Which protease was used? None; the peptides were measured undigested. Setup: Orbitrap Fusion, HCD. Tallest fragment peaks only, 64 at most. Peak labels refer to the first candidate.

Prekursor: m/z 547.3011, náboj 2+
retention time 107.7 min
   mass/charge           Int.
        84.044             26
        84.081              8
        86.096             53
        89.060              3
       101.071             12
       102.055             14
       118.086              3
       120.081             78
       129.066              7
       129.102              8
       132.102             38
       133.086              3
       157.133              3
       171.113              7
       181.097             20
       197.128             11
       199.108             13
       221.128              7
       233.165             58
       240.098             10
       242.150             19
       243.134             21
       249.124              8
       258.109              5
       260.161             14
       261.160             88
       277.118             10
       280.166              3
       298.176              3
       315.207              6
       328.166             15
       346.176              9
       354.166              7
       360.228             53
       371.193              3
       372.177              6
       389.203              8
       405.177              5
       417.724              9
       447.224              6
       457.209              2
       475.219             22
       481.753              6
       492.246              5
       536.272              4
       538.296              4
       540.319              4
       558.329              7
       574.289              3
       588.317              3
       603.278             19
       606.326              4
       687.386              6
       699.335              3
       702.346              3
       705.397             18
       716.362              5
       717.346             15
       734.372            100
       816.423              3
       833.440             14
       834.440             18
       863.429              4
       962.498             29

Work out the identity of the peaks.
immonium E-H2O = 84.04, immonium L/I = 86.10, immonium Q = 101.07, immonium E = 102.06, immonium F = 120.08, y1 = 132.10, int. PT-CO = 171.11, int. PT-H2O = 181.10, int. VP = 197.13, int. PT = 199.11, int. TF-CO = 221.13, a2 = 233.17, int. EQ-H2O = 240.10, y2-H2O = 242.15, y2-NH3 = 243.13, int. TF = 249.12, int. EQ = 258.11, y2 = 260.16, b2 = 261.16, int. FE = 277.12, int. VPT-H2O = 280.17, int. VPT = 298.18, int. PTF-H2O = 328.17, int. PTF = 346.18, b3 = 360.23, y3-H2O = 371.19, y3-NH3 = 372.18, y3 = 389.20, int. FEQ = 405.18, int. PTFE = 475.22, y4 = 536.27, precursor-H2O++ = 538.30, b5-H2O = 540.32, b5 = 558.33, int. PTFEQ = 603.28, b6-H2O = 687.39, b6 = 705.40, y6-H2O = 716.36, y6-NH3 = 717.35, y6 = 734.37, b7-H2O = 816.42, y7 = 833.44, b7 = 834.44, b8 = 962.50

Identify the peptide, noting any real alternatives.
FLVPTFEQL [very high, 99%]

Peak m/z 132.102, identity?
The signal at m/z 132.102 corresponds to y1, namely the last residue (L), charge 1+.

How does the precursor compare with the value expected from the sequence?
Using the theoretical m/z of 547.3001, one obtains an error of +1.9 ppm.

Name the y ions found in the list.
y1, y2, y3, y4, y6 and y7.

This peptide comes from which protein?
Ribosomal biogenesis protein LAS1L (LAS1L, Q9Y4W2), residues 331 to 339.